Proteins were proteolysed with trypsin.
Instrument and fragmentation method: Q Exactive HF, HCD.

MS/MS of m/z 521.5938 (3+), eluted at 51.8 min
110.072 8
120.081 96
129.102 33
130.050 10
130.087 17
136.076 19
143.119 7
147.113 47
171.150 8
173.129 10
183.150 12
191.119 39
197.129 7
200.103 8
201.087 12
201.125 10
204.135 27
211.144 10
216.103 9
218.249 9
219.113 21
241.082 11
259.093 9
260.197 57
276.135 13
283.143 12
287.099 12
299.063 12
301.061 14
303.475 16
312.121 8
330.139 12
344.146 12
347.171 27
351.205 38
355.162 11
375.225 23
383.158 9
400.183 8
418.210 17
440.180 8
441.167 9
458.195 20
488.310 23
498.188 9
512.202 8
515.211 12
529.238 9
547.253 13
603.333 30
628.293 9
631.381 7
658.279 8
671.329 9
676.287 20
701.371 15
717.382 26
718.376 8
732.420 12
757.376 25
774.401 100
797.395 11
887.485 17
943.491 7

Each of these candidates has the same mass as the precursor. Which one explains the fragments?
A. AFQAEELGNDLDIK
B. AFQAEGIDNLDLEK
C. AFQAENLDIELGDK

A (AFQAEELGNDLDIK). The b and y ion matches total 13 for A, 5 for B and 5 for C.

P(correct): 99%
Peak identities: {"120.081": "imm(F)", "129.102": "y_1-H2O", "130.087": "y_1-NH3", "147.113": "y_1", "191.119": "a_2", "200.103": "int. QA", "201.087": "int. AE", "219.113": "b_2", "241.082": "int. EE-H2O", "259.093": "int. EE", "260.197": "y_2", "276.135": "int. FQ", "287.099": "int. GND", "344.146": "int. DLD", "347.171": "b_3", "375.225": "y_3", "400.183": "int. LGND", "418.210": "b_4", "488.310": "y_4", "529.238": "b_5-H2O", "547.253": "b_5", "603.333": "y_5", "658.279": "b_6-H2O", "676.287": "b_6", "717.382": "y_6", "757.376": "y_7-NH3", "774.401": "y_7", "887.485": "y_8"}